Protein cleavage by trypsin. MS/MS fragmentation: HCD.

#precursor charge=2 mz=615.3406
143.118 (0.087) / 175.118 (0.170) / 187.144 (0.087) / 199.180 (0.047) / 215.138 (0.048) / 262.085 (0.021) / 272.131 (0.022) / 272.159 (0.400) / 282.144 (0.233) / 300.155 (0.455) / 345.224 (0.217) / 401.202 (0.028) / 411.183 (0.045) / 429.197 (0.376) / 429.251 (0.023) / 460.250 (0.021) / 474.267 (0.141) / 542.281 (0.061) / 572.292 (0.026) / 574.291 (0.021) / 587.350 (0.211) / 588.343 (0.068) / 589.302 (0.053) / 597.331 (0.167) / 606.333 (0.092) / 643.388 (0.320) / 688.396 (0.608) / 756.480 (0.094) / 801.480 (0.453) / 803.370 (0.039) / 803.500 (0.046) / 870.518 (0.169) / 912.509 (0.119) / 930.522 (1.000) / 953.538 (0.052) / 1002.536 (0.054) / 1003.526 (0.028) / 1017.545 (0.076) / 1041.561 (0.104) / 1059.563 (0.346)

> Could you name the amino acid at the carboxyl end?
Arginine, written R.

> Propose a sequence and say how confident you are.
[Acetyl]-KEELTLEGIR
Certainty: fairly high, 85%
Next best: K[Acetyl]EELTLEGIR - very low, 10%

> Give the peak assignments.
143.118 -> a1, 175.118 -> y1, 187.144 -> int(LT-CO), 215.138 -> int(LT), 272.159 -> a2, 282.144 -> b2-H2O, 300.155 -> b2, 345.224 -> y3, 401.202 -> a3, 411.183 -> b3-H2O, 429.197 -> b3, 474.267 -> y4, 542.281 -> b4, 587.350 -> y5, 606.333 -> p-H2O 2+, 688.396 -> y6, 801.480 -> y7, 912.509 -> y8-H2O, 930.522 -> y8, 1041.561 -> y9-H2O, 1059.563 -> y9